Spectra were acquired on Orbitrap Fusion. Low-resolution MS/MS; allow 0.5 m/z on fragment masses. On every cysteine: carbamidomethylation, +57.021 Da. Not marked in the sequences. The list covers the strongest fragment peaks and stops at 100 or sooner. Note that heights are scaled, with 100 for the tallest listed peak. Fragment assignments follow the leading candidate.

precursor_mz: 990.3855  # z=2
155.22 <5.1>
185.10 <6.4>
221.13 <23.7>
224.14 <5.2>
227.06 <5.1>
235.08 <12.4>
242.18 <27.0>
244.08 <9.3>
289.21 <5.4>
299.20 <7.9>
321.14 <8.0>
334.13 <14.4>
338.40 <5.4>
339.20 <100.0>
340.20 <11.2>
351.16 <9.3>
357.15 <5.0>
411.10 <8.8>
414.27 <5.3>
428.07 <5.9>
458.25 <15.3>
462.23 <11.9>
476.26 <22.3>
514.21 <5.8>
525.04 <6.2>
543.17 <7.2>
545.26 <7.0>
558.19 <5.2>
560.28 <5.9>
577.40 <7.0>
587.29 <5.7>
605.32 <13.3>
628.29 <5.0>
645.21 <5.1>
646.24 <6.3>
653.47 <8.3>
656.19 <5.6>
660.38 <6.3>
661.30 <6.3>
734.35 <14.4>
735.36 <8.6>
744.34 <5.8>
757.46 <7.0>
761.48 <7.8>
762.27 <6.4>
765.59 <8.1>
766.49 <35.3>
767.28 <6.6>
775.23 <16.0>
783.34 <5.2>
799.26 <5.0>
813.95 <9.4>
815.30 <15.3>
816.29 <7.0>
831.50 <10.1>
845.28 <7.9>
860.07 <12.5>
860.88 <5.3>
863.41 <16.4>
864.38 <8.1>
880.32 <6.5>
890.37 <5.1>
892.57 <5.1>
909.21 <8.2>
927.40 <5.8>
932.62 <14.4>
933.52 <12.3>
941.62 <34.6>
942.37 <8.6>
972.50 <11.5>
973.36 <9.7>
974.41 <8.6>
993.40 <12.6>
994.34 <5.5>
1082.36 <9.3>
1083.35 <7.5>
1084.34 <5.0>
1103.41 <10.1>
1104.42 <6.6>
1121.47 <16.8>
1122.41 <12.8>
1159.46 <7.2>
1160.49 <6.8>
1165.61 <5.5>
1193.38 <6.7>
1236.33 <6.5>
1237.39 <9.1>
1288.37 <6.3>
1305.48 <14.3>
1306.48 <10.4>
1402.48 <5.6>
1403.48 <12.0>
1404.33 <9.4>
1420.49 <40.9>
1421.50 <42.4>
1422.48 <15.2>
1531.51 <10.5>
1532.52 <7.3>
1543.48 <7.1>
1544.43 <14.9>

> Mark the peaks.
339.20 → y3
1421.50 → y12-H3PO4 isotope
1420.49 → y12-H3PO4
941.62 → prec-H3PO4²⁺
242.18 → y2
221.13 → b2
476.26 → y4
1121.47 → y9
863.41 → y7
458.25 → y4-H2O
734.35 → y6
334.13 → b3
1305.48 → y11-H3PO4
605.32 → y5
1122.41 → y9 isotope
860.07 → y15-H3PO4²⁺
1403.48 → y11
462.23 → b4
1306.48 → y11-H3PO4 isotope
831.50 → y14-H3PO4²⁺
1103.41 → y9-H2O
1404.33 → y11 isotope
735.36 → y6 isotope
653.47 → y11-H3PO4²⁺
864.38 → y7 isotope
321.14 → y3-H2O
1543.48 → b13-H3PO4
577.40 → b5
880.32 → y14²⁺
646.24 → b6-H3PO4
560.28 → b5-NH3
744.34 → b6
587.29 → y5-H2O
224.14 → y2-H2O
890.37 → b8-H3PO4
155.22 → y1

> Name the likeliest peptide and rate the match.
YGLQDS[+79.9663]DEEEEEHPSK[+8.0142] (confidence 99%)

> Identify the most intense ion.
The ion y3 accounts for m/z 339.20: the last 3 residues (PSK), charge 1+.

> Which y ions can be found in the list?
y1, y2, y3, y4, y5, y6, y7, y9, y11 and y14.